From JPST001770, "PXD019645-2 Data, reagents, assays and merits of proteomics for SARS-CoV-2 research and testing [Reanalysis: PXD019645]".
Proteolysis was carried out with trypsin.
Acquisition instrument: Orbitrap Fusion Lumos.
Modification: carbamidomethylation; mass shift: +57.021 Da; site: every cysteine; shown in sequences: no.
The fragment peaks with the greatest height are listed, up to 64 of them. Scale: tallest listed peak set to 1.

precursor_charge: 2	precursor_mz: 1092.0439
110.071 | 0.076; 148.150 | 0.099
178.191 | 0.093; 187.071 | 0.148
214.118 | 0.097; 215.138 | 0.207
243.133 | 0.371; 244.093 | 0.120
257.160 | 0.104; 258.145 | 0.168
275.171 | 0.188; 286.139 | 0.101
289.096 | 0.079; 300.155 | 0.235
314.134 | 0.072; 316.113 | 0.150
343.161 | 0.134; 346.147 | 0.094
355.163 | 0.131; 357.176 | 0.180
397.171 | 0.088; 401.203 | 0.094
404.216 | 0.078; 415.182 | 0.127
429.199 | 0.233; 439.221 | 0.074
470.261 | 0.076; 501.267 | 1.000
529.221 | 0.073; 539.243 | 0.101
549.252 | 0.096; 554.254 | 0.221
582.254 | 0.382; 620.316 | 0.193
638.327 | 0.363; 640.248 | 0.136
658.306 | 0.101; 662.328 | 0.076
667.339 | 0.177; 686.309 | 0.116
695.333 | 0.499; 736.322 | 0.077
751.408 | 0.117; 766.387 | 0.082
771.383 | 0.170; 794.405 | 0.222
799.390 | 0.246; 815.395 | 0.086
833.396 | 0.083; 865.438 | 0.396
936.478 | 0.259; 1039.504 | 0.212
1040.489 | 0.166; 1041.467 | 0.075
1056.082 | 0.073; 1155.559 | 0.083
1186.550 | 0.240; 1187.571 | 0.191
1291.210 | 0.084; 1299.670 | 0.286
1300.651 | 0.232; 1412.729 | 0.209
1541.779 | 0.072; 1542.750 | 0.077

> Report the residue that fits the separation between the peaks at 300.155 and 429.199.
Subtraction gives 129.044, which matches the residue mass of glutamate (E) (129.043).

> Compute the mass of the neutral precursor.
The m/z less the proton mass (1.00728), all multiplied by 2, is 2182.073 Da.

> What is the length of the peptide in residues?
Residues: 18.

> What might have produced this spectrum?
IEGEVNEILFCQLHPEQK (secure)

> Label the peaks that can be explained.
y2 = 275.171 | y3 = 404.216 | y4 = 501.267 | y5 = 638.327 | y6 = 751.408 | y8 = 1039.504 | y9 = 1186.550 | y10 = 1299.670 | y11 = 1412.729 | y12 = 1541.779 | y12++ = 771.383 | b2 = 243.133 | b3 = 300.155 | b4 = 429.199 | y2-H2O = 257.160 | y2-NH3 = 258.145 | y5-H2O = 620.316 | b14-NH3++ = 833.396 | a2 = 215.138 | a4 = 401.203 | int(EG) = 187.071 | int(VN) = 214.118 | int(NE) = 244.093 | int(GEV) = 286.139 | int(CQ) = 289.096 | int(EGE) = 316.113 | int(EVN) = 343.161 | int(PEQ) = 355.163 | int(NEI) = 357.176 | int(EGEV) = 415.182 | int(NEIL) = 470.261 | int(CQLH) = 539.243 | int(LFCQ) = 549.252 | imm(H) = 110.071

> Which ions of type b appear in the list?
b2, b3 and b4.

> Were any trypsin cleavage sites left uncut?
No site was missed.

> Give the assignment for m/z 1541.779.
The annotation at m/z 1541.779 is y12, which stands for the last 12 residues (EILFCQLHPEQK), charge 1+.